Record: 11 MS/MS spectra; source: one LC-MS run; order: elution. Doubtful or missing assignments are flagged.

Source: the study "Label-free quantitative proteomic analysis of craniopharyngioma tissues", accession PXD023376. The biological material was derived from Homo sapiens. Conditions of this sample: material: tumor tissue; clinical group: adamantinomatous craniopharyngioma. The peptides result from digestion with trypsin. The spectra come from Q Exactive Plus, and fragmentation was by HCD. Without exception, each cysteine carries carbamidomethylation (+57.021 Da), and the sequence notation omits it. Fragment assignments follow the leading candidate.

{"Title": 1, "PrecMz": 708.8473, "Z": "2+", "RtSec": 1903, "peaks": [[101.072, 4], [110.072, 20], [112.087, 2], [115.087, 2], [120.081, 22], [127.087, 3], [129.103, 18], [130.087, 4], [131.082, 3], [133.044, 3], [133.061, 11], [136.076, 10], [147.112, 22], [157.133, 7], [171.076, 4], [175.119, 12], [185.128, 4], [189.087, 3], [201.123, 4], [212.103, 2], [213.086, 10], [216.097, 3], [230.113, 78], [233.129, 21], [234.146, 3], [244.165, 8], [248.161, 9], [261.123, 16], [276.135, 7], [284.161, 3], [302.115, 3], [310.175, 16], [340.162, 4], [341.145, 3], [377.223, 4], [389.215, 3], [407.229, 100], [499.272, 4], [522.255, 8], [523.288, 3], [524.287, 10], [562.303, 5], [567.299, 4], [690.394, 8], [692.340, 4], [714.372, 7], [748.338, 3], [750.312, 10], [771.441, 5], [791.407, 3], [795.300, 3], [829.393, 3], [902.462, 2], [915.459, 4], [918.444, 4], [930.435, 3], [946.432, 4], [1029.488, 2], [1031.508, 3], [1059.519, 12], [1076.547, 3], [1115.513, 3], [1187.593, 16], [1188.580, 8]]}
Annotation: y1 at 175.119, y5 at 567.299, y6 at 714.372, y7 at 829.393, y8 at 930.435, y10 at 1115.513, b2 at 189.087, b2-H2O at 171.076, b3-H2O at 284.161, imm. Q at 101.072, imm. H at 110.072, imm. R-NH3 at 112.087, imm. F at 120.081
Best hit: STLGQTDFPAHSR
Confidence: 0.90

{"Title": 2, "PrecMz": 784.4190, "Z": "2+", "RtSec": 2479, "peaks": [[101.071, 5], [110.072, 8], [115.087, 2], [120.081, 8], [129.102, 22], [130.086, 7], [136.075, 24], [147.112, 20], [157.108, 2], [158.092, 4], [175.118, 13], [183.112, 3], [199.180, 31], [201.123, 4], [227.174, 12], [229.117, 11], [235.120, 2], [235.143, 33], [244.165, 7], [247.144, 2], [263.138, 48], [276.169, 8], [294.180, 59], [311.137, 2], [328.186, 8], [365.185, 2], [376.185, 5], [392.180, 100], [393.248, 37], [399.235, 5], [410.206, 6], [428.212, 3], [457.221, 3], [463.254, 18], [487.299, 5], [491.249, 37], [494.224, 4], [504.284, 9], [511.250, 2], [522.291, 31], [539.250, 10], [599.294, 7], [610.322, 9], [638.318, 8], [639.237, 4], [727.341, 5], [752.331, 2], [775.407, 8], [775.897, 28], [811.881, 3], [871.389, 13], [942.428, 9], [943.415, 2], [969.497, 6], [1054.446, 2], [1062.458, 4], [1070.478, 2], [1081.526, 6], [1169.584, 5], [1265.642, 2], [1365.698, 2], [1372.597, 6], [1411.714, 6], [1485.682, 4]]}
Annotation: y1 at 175.118, y5 at 487.299, y11 at 969.497, y13 at 1169.584, y15 at 1411.714, b3 at 399.235, b11 at 1081.526, b13 at 1265.642, y1-H2O at 157.108, y1-NH3 at 158.092, precursor-H2O^2 at 775.407, precursor-NH3^2 at 775.897
Best hit: RLEAEAGPAGELAGAR
Confidence: 0.90

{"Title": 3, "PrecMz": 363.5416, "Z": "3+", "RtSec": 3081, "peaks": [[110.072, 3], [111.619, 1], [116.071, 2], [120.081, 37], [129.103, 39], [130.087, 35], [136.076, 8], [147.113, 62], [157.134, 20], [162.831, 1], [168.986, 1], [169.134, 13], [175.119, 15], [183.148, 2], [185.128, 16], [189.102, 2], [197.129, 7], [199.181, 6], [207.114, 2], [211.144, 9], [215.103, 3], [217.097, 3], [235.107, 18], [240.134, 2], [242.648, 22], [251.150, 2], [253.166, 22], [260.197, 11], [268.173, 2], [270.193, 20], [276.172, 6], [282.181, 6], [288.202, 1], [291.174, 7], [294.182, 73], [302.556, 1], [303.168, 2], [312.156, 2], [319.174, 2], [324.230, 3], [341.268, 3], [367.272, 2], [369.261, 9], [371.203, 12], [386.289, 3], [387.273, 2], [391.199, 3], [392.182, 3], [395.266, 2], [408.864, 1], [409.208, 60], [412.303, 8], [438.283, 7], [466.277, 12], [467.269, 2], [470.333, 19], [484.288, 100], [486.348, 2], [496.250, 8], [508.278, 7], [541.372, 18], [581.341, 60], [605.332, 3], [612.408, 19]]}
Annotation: y1 at 175.119, y2 at 288.202, y5 at 605.332, y5^2 at 303.168, b3 at 371.203, b4 at 484.288, b4^2 at 242.648, y2-H2O at 270.193, b2-NH3 at 240.134, b2-H2O^2 at 120.081, b4-H2O at 466.277
Best hit: QKNLSTEIR
Confidence: 0.55
Lower-ranked matches: something else (0.45)

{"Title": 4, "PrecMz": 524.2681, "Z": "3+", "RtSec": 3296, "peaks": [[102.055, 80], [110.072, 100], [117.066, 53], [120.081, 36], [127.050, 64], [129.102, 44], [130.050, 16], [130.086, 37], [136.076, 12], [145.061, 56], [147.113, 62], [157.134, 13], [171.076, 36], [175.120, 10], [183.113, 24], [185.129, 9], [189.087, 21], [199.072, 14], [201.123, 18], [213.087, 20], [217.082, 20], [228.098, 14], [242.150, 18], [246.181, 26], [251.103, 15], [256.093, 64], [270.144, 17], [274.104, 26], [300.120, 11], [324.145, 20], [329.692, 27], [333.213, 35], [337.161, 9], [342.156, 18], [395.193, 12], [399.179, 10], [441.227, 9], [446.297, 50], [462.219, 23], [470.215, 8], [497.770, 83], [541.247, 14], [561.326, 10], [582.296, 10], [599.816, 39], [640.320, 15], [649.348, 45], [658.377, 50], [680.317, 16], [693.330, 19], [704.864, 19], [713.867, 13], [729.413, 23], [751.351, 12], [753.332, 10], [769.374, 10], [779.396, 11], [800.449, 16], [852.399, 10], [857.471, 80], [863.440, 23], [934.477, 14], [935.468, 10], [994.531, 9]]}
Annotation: y1 at 147.113, y2 at 246.181, y3 at 333.213, y4 at 446.297, y5 at 561.326, y6 at 658.377, y6^2 at 329.692, y7 at 729.413, y8 at 800.449, y9 at 857.471, y10 at 994.531, y10^2 at 497.770, y12^2 at 599.816, y13^2 at 649.348, y14^2 at 713.867, b2 at 145.061, b3 at 274.104, y1-H2O at 129.102, y1-NH3 at 130.086, y14-H2O^2 at 704.864, b2-H2O at 127.050, b3-H2O at 256.093, b8-H2O at 753.332, a2 at 117.066, int IS-H2O at 183.113, int SE-CO at 189.087, int SE-H2O at 199.072, int IS at 201.123, int PD at 213.087, int SE at 217.082, int HGAA at 337.161, int GFH at 342.156, int GFHG at 399.179, int VGFH at 441.227, imm. E at 102.055, imm. H at 110.072, imm. F at 120.081
Best hit: GSEVGFHGAAPDISVK
Confidence: 0.99

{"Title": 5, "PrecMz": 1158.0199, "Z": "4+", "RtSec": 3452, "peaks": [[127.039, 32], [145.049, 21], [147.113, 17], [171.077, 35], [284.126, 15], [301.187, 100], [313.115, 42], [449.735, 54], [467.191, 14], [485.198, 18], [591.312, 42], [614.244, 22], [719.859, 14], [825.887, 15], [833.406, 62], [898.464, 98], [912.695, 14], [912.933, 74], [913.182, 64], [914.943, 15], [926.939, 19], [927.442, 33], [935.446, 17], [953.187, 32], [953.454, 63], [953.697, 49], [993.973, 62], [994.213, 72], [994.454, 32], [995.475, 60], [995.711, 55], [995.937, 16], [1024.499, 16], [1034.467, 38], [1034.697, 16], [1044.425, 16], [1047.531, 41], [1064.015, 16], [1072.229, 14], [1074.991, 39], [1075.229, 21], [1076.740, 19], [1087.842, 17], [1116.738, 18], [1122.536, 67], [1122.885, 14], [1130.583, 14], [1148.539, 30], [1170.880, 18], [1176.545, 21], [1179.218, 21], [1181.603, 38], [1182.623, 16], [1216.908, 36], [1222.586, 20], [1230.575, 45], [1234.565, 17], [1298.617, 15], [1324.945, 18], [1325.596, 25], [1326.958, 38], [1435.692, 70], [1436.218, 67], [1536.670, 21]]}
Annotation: none
Best hit: none found

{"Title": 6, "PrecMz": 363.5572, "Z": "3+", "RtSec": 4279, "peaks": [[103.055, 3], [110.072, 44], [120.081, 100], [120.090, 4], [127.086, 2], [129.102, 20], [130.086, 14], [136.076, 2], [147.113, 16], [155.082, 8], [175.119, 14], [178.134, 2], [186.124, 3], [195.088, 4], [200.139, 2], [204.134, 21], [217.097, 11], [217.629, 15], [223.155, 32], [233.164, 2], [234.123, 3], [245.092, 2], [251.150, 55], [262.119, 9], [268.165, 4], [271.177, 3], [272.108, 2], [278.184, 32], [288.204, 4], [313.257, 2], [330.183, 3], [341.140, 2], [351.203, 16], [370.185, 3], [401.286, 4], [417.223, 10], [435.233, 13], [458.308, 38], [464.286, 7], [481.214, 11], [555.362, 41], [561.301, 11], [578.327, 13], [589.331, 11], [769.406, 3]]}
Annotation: y1 at 175.119, y2 at 288.204, y3 at 401.286, y4 at 458.308, y5 at 555.362, y5^2 at 278.184, b2 at 251.150, b4 at 435.233, y2-NH3 at 271.177, b4-H2O at 417.223, a2 at 223.155, int PG-CO at 127.086, int PG at 155.082, int PGL at 268.165, imm. H at 110.072
Best hit: HLPSVPGLLR
Confidence: 0.99

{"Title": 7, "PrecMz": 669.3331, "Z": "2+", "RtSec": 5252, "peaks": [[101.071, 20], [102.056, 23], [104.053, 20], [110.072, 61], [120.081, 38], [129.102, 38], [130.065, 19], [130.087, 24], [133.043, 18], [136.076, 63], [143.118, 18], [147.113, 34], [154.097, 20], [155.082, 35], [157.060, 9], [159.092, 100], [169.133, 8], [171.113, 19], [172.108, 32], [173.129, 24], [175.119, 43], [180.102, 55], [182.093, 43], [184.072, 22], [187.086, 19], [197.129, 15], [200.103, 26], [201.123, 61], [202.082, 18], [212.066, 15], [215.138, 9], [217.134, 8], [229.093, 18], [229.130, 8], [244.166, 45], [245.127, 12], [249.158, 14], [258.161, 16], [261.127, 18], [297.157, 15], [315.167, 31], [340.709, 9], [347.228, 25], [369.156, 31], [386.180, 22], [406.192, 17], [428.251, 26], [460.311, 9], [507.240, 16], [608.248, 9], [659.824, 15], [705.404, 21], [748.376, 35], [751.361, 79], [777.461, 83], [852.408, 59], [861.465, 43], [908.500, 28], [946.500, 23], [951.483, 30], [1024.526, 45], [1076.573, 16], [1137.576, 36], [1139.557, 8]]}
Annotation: y1 at 147.113, y3 at 347.228, y4 at 460.311, y8 at 946.500, b2 at 229.093, y1-H2O at 129.102, y1-NH3 at 130.087, b2-NH3 at 212.066, imm. E at 102.056, imm. Y at 136.076
Best hit: NNYDEEIISLK
Confidence: 0.90
Another precursor seems to contribute: QAWVTPFTSGDK, 2+, precursor 668.83. Ions: b2 at 200.103, b3 at 386.180, y4 at 406.192, y5 at 507.240, y7 at 751.361, y8 at 852.408

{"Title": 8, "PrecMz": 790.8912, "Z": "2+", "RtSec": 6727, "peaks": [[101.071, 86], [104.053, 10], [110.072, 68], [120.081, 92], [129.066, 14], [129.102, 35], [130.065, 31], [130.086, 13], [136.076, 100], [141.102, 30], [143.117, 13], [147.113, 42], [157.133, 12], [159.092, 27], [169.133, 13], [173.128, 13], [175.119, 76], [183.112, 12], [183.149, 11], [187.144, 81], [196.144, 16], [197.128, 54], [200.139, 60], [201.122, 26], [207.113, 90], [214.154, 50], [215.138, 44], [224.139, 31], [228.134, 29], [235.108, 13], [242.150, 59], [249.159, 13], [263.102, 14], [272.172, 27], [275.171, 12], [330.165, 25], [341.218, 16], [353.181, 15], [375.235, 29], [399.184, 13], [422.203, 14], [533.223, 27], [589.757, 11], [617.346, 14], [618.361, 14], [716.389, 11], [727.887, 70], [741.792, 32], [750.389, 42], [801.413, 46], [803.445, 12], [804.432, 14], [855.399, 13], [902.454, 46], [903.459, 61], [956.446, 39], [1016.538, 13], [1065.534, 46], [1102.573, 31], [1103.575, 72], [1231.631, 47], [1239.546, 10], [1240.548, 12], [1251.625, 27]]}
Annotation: none
Best hit: no reliable match

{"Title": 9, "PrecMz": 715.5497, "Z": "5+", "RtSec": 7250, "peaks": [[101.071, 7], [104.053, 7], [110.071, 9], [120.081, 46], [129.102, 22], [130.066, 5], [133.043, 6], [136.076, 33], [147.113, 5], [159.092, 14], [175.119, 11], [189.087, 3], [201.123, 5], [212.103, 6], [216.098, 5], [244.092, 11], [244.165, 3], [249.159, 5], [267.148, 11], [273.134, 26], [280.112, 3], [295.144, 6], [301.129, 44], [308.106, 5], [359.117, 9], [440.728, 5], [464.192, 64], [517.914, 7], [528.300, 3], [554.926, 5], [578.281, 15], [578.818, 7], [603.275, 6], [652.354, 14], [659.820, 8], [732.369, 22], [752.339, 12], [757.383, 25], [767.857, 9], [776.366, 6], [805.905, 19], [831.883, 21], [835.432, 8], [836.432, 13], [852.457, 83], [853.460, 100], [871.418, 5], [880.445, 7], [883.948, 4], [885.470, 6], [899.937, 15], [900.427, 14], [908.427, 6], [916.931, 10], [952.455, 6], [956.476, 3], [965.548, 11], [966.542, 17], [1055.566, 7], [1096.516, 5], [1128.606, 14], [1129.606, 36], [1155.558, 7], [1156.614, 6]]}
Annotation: y1 at 175.119, y6 at 757.383, y7 at 885.470, y9 at 1055.566, y9^2 at 528.300, y10 at 1156.614, y10^2 at 578.818, y11^2 at 652.354, y12^2 at 732.369, y13^2 at 805.905, y14^2 at 871.418, y15^2 at 899.937, y16^2 at 956.476, b10^2 at 603.275, b11^2 at 659.820, b13^2 at 767.857, b14^2 at 831.883, b14^3 at 554.926, b16^2 at 916.931, b16-NH3^2 at 908.427, imm. Q at 101.071, imm. M at 104.053, imm. H at 110.071, imm. F at 120.081, imm. C(cam) at 133.043, imm. W at 159.092
Best hit: KEGSTHNWQHITDQIGMFCFTGLKPEQVER
Confidence: 0.90

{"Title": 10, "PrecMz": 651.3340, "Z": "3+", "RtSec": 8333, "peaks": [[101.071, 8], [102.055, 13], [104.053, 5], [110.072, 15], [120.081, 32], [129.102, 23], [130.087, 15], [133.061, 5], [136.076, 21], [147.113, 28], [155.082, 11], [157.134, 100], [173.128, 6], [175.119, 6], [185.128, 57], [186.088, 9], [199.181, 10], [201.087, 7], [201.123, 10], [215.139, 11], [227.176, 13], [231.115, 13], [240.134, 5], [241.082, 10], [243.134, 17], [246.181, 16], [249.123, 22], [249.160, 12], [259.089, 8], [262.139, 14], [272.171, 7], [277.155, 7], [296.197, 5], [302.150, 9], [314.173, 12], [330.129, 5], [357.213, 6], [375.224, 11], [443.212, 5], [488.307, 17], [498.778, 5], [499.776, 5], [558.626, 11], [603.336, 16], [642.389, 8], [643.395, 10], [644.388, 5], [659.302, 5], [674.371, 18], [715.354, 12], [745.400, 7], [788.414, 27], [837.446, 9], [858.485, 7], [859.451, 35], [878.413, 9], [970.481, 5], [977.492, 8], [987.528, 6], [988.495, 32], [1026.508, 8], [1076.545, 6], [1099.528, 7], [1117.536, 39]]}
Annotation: none
Best hit: no reliable match

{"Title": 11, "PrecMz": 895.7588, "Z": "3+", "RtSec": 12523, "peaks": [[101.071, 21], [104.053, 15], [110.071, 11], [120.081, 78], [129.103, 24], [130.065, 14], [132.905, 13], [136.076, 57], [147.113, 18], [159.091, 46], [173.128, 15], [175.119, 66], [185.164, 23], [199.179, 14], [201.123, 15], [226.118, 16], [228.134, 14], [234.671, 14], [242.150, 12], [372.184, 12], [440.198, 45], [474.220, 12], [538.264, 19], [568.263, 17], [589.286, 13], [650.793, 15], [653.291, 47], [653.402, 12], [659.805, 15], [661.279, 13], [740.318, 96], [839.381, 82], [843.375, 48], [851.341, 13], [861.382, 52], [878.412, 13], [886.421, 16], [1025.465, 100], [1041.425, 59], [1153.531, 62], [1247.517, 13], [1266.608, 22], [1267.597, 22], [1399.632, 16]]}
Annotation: none
Best hit: not identified